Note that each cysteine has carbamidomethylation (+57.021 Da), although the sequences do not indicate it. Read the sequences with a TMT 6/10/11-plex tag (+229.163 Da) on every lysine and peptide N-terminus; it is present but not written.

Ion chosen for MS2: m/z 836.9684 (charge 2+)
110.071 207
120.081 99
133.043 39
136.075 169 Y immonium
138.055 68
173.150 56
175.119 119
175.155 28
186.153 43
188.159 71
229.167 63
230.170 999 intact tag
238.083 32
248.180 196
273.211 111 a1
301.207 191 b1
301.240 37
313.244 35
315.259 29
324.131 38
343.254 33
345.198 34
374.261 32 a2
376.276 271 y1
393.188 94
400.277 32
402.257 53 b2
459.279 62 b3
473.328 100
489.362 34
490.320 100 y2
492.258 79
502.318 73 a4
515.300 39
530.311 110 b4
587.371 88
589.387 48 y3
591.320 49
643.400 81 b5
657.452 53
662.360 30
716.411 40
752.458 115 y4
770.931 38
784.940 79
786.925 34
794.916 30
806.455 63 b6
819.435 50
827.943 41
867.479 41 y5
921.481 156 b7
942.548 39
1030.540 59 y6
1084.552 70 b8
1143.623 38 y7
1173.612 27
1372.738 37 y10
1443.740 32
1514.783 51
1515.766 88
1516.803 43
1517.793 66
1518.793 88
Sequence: ATGALYDYVNK
Probability correct: 0.99
Close rivals: none found
PTMs: only the fixed ones; Precursor mass error: -0.9 ppm; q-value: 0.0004; Source protein: Apolipoprotein B (APOB, E1BNR0); Species: Bos taurus; Order not fixed by the main ion series: none

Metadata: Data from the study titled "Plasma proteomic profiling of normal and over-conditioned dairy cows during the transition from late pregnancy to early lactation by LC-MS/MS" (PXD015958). Sample from Bos taurus. Recorded for this sample: strain: Holstein; material: blood plasma. Proteolysis was carried out with trypsin. Data were collected on Q Exactive Plus.